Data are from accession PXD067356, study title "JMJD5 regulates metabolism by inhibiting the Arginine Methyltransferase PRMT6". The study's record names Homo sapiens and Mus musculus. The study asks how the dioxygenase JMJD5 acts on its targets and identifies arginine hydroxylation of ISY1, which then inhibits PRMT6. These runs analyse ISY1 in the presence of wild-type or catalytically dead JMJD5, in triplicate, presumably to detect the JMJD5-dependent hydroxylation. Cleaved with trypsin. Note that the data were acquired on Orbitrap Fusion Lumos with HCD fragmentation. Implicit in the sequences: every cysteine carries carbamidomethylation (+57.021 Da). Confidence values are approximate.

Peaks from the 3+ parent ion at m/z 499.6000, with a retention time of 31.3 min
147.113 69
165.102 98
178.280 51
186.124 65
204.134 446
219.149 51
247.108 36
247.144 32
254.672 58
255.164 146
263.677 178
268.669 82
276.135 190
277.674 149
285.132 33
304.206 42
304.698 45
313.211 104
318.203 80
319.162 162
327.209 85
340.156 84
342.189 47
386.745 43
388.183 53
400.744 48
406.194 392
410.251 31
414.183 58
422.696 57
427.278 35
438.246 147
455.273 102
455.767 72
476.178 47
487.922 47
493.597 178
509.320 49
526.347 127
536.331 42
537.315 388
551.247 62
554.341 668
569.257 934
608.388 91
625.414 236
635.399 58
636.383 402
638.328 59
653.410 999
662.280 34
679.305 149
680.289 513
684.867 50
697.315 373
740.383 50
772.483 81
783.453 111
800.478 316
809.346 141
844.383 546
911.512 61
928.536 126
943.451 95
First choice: QGRIVVFQYSDGK
P(correct): 0.99
PTMs: none
Precursor error: -0.1 ppm
Matched intensity: 88%
Bonds covered: 11 of 12
Precursor neutral mass: 1495.778 Da
Stretches of unproven order: G2-R3
Fragment matches:
mz,ion
147.113,y1
186.124,y2-H2O
204.134,y2
219.149,int VF-CO
247.144,int VF
268.669,b5-H2O^2+
276.135,int FQ
277.674,b5^2+
285.132,y5^2+
318.203,b6-H2O^2+
319.162,y3
327.209,b6^2+
340.156,y6-H2O^2+
342.189,b3
388.183,y4-H2O
400.744,b7^2+
406.194,y4
414.183,y7-NH3^2+
422.696,y7^2+
427.278,a4
438.246,b4-NH3
455.273,b4
455.767,b8-H2O^2+
493.597,prec-H2O^3+
526.347,a5
536.331,b5-H2O
537.315,b5-NH3
551.247,y5-H2O
554.341,b5
569.257,y5
625.414,a6
635.399,b6-H2O
636.383,b6-NH3
638.328,b11-H2O^2+
653.410,b6
679.305,y6-H2O
680.289,y6-NH3
684.867,y12^2+
697.315,y6
772.483,a7
783.453,b7-NH3
800.478,b7
844.383,y7
911.512,b8-NH3
928.536,b8
943.451,y8